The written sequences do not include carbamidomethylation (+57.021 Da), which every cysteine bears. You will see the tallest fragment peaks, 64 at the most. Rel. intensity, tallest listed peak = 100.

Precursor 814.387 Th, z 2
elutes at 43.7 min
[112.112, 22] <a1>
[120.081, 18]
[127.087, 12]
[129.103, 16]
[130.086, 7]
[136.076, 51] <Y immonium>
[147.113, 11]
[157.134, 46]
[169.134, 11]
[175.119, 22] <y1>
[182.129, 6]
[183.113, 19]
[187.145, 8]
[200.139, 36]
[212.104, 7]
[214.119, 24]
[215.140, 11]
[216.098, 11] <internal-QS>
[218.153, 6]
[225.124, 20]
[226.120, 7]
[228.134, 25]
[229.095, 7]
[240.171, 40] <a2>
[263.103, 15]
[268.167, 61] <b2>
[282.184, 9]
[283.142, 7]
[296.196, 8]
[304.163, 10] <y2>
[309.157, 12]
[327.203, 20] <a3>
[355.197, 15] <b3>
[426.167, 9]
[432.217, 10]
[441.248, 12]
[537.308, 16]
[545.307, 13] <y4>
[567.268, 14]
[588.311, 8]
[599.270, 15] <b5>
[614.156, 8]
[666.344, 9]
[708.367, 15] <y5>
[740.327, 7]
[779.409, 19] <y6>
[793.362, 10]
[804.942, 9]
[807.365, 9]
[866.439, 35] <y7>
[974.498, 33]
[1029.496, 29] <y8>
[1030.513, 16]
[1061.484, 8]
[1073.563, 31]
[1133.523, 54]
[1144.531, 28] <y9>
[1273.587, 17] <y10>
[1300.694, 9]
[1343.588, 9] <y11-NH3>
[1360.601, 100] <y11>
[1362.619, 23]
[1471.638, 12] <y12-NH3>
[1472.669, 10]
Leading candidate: [+26.0157]-IQSEDYSAYQIER, probability 90%
Share of listed intensity explained: 45%
Bond coverage: 10 of 12
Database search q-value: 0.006
Precursor neutral mass: 1626.759 Da
Order not shown by the fragments: I1-Q2, Q10-I11

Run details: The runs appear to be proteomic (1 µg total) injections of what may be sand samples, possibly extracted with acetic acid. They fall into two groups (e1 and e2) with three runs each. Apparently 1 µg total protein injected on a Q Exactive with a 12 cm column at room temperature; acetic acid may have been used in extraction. Peptides were produced with trypsin as the protease. Fragmented by HCD.